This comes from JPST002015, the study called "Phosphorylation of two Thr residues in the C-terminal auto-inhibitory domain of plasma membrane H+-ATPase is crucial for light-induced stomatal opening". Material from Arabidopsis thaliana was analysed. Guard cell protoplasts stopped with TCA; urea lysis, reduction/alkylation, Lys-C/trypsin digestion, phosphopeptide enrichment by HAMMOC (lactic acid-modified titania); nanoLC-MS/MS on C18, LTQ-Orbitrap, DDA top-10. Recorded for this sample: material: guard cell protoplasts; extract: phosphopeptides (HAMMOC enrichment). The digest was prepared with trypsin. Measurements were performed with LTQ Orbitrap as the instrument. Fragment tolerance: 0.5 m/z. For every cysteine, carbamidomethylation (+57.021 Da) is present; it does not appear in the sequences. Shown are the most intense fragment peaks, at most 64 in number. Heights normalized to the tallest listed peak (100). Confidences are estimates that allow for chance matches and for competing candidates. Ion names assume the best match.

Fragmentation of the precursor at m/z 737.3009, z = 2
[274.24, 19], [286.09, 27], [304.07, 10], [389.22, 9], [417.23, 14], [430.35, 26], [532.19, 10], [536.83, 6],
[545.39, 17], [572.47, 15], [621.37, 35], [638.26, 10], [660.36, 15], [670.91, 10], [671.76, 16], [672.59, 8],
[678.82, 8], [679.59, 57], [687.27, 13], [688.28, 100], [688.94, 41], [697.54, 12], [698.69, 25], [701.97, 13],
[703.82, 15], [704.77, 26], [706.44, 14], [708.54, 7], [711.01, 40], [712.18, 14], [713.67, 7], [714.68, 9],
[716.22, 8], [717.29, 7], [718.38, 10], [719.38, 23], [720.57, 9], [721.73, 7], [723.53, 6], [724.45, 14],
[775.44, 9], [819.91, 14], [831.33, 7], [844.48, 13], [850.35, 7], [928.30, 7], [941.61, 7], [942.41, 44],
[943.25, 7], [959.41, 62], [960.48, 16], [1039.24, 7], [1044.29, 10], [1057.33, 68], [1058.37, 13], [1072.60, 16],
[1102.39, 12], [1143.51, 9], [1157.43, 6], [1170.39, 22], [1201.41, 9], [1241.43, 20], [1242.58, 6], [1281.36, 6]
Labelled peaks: y2 = 274.24, y4 = 430.35, y5 = 545.39, y6 = 660.36, y7 = 775.44, y8 = 942.41, y9 = 1057.33, y10 = 1170.39, y11 = 1241.43, y11 2+ = 621.37, y12 2+ = 671.76, b3 = 304.07, b4 = 417.23, b5 = 532.19, b9 = 1044.29, y8-H3PO4 = 844.48, y9-H3PO4 = 959.41, y10-H3PO4 = 1072.60, y10-H3PO4 2+ = 536.83, y11-H3PO4 = 1143.51, y11-H3PO4 2+ = 572.47, b3-H2O = 286.09, b8-H3PO4 = 831.33, b11-H3PO4 = 1102.39, b12-H2O = 1281.36, a4 = 389.22, parent-H3PO4 2+ = 688.28, y8 isotope = 943.25, y9-H3PO4 isotope = 960.48, y9 isotope = 1058.37, y11 isotope = 1242.58
Possible sequences:
1) MTAIDS[Phospho]DDDGVVR (very high, 99%)
Formula: C55H93N16O27PS
Calculated monoisotopic mass: 1472.5854 Da
Precursor error: +1.2 ppm
Explained intensity: 58%
Bonds covered: 10 of 12
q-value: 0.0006
Neutral mass: 1472.587 Da